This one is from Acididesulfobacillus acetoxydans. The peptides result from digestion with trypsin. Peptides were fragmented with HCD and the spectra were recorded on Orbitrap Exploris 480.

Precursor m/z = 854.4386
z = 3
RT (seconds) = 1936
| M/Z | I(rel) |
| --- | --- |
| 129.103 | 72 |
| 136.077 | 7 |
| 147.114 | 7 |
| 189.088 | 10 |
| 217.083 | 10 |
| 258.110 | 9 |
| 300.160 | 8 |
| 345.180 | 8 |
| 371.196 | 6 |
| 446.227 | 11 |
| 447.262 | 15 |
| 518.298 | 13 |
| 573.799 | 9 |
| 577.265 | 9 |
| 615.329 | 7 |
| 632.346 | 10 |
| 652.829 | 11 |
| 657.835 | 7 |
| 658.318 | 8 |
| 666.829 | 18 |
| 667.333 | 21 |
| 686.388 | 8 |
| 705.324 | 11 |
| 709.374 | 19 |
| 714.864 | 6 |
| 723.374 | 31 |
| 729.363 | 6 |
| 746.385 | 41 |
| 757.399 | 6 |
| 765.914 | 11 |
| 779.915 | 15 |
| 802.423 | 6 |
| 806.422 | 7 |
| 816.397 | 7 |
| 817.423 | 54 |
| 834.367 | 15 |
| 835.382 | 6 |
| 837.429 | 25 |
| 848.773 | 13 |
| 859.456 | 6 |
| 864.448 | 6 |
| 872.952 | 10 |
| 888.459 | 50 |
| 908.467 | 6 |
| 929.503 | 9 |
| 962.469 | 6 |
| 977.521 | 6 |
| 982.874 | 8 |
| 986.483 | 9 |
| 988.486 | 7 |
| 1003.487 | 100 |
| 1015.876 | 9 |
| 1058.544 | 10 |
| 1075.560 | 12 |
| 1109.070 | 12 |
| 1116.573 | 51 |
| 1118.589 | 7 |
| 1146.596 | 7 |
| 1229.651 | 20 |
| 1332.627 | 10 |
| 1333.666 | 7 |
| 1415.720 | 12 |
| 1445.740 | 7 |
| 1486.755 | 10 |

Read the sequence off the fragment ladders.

Precursor neutral mass is 2560.294 Da (m/z 854.4386, charge state 3+).

The y-ion series, read from the C-terminus, with a start of 19.018 (water plus a proton):
y1 147.114: +128.096 = K
y 447.262: +300.148 = a gap that this step does not resolve
y 518.298: +71.036 = A
y 632.346: +114.048 = N
y 746.385: +114.039 = N
y 817.423: +71.038 = A
y 888.459: +71.036 = A
y 1003.487: +115.028 = D
y 1116.573: +113.086 = L/I
y 1229.651: +113.078 = L/I
y 1415.720: +186.069 = a gap, perhaps W, or A + D, or E + G
y 1486.755: +71.035 = A
Between the last y ion and the whole peptide (MH+): 1074.55 = a gap that this step does not resolve

b series, N-terminal residue first, counted from a proton (1.007):
b2 217.083: +216.076 = a gap, perhaps C + L/I, or D + T, or E + S
b3 345.180: +128.097 = K
b4 446.227: +101.047 = T
b5 577.265: +131.038 = M
b6 705.324: +128.059 = Q
b7 834.367: +129.043 = E
b8 962.469: +128.102 = K
b9 1075.560: +113.091 = L/I
b10 1146.596: +71.036 = A
b 1445.740: +299.144 = a gap, perhaps L/I + W

Sequence with mass gaps: [216.076]KTMQEKLA[186.069]LLDAANNA[300.148]K. L stands for leucine or isoleucine, which have the same mass.

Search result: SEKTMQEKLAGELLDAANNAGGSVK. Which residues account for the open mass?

216.076: SE, 216.075 by calculation
186.069: GE, 186.064 by calculation
300.148: GGSV, 300.143 by calculation
Calculated mass 2560.280 Da; observed 2560.294 Da.

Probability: 99%
Assigned peaks: y(1)-H2O = 129.10; y(1) = 147.11; a(2) = 189.09; b(2) = 217.08; QE internal = 258.11; GEL internal = 300.16; b(3) = 345.18; LAGE internal = 371.20; b(4) = 446.23; y(5) = 447.26; y(6) = 518.30; b(10)++ = 573.80; b(5) = 577.27; y(13)++ = 615.33; y(7) = 632.35; b(12)-NH3++ = 658.32; b(12)++ = 666.83; b(12)++ isotope = 667.33; b(6) = 705.32; b(13)-NH3++ = 714.86; b(13)++ = 723.37; y(8)-NH3 = 729.36; y(8) = 746.39; b(14)++ = 779.92; y(9) = 817.42; b(7) = 834.37; b(15)++ = 837.43; prec-NH3+++ = 848.77; b(16)++ = 872.95; y(10) = 888.46; b(17)++ = 908.47; b(8) = 962.47; y(11) = 1003.49; y(21)++ = 1058.54; b(9) = 1075.56; y(22)++ = 1109.07; y(12) = 1116.57; a(10) = 1118.59; b(10) = 1146.60; y(13) = 1229.65; y(15) = 1415.72; b(13) = 1445.74; y(16) = 1486.76